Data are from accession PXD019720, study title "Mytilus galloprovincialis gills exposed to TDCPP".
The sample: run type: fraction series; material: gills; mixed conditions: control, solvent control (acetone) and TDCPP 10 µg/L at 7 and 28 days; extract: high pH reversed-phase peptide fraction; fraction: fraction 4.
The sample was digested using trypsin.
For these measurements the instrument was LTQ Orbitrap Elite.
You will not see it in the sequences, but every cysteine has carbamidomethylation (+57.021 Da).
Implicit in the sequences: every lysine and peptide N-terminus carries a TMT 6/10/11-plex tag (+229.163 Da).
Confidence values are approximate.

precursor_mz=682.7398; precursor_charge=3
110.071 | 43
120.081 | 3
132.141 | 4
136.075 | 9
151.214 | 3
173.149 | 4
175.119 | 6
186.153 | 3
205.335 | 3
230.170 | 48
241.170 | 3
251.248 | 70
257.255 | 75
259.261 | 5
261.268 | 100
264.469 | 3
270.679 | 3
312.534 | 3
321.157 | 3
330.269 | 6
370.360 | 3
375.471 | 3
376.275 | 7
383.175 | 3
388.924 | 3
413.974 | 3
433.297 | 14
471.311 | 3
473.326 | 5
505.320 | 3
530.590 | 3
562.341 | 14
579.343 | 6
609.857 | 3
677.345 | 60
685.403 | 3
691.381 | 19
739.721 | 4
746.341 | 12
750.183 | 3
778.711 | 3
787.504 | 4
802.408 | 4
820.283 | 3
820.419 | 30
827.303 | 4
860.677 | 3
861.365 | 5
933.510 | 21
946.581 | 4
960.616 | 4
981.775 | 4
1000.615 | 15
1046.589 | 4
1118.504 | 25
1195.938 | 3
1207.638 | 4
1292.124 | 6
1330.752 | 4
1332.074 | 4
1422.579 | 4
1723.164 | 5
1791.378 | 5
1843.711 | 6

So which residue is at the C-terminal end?
Lysine [K].

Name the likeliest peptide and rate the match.
- AKEVNILEEEGK 0.99

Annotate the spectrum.
y1: 376.28
y2: 433.30
y3: 562.34
y4: 691.38
y5: 820.42
y6: 933.51
y7: 1046.59
b3: 787.50
b5: 1000.62
y5-H2O: 802.41
tag ion: 230.17

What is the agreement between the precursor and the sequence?
That is an error of -0.1 ppm, since the calculated m/z is 682.7398.

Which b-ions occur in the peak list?
b3 and b5.

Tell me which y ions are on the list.
y1, y2, y3, y4, y5, y6 and y7.